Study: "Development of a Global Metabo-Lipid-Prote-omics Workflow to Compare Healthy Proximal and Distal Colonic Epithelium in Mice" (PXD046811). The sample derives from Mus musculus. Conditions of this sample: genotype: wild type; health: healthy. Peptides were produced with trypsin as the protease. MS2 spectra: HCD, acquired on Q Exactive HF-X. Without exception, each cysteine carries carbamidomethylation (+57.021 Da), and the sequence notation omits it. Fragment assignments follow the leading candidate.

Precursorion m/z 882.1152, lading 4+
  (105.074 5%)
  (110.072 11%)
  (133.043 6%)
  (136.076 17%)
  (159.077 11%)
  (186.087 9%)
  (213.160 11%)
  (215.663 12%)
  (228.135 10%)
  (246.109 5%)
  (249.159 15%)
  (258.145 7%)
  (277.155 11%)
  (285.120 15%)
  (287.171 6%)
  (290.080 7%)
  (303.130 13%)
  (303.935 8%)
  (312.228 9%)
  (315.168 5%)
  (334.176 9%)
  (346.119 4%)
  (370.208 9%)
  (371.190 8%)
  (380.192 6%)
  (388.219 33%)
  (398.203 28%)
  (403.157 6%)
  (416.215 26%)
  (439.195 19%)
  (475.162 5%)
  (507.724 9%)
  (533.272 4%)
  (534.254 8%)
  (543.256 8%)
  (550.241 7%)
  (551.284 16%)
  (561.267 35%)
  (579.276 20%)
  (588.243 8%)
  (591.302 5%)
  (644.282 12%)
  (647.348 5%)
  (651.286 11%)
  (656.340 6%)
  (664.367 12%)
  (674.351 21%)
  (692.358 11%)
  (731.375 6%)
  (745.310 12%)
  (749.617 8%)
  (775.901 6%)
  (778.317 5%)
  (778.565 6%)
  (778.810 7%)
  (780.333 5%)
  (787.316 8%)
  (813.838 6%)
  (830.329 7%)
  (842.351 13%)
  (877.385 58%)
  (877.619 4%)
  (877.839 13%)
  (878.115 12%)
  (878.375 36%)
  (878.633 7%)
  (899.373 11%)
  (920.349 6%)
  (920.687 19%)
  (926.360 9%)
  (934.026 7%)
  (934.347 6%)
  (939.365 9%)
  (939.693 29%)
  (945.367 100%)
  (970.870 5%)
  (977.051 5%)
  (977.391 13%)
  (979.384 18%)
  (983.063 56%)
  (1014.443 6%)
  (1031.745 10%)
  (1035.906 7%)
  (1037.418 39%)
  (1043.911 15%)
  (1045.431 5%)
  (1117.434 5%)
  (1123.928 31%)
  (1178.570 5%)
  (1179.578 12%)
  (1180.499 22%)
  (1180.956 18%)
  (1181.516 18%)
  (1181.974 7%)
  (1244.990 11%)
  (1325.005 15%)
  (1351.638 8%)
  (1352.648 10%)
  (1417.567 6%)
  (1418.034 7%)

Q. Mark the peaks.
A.
* 550.241 = y5+
* 651.286 = y6+
* 780.333 = y7+
* 877.385 = y8+
* 439.195 = y8++
* 1014.443 = y9+
* 507.724 = y9++
* 644.282 = y11++
* 745.310 = y13++
* 813.838 = y14++
* 842.351 = y15++
* 899.373 = y16++
* 979.384 = y17++
* 1043.911 = y18++
* 1123.928 = y19++
* 749.617 = y19+++
* 787.316 = y20+++
* 1244.990 = y21++
* 830.329 = y21+++
* 1325.005 = y22++
* 926.360 = y23+++
* 945.367 = y24+++
* 983.063 = y25+++
* 1037.418 = y26+++
* 159.077 = b2+
* 246.109 = b3+
* 303.130 = b4+
* 416.215 = b5+
* 579.276 = b6+
* 692.358 = b7+
* 970.870 = y17-NH3++
* 285.120 = b4-H2O+
* 398.203 = b5-H2O+
* 561.267 = b6-H2O+
* 674.351 = b7-H2O+
* 731.375 = b8-H2O+
* 388.219 = a5+
* 551.284 = a6+
* 664.367 = a7+
* 877.619 = precursor-H2O++++
* 186.087 = int. GQ
* 249.159 = int. LY-CO
* 258.145 = int. SGL
* 277.155 = int. LY
* 290.080 = int. CE
* 315.168 = int. GSGL
* 334.176 = int. GLY
* 346.119 = int. GQC
* 475.162 = int. GQCE
* 110.072 = imm H
* 133.043 = imm C(cam)
* 136.076 = imm Y

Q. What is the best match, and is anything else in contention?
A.
- TGSGLYLGQCELCECNGHSDLCHPETGACSR 99%

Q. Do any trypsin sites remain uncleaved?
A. Zero.

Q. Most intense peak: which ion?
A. You are looking at y24+++ at m/z 945.367, which corresponds to the last 24 residues (GQCELCECNGHSDLCHPETGACSR), charge 3+.

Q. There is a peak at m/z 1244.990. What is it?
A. The peak at m/z 1244.990 belongs to y21++, i.e. the last 21 residues (ELCECNGHSDLCHPETGACSR), charge 2+.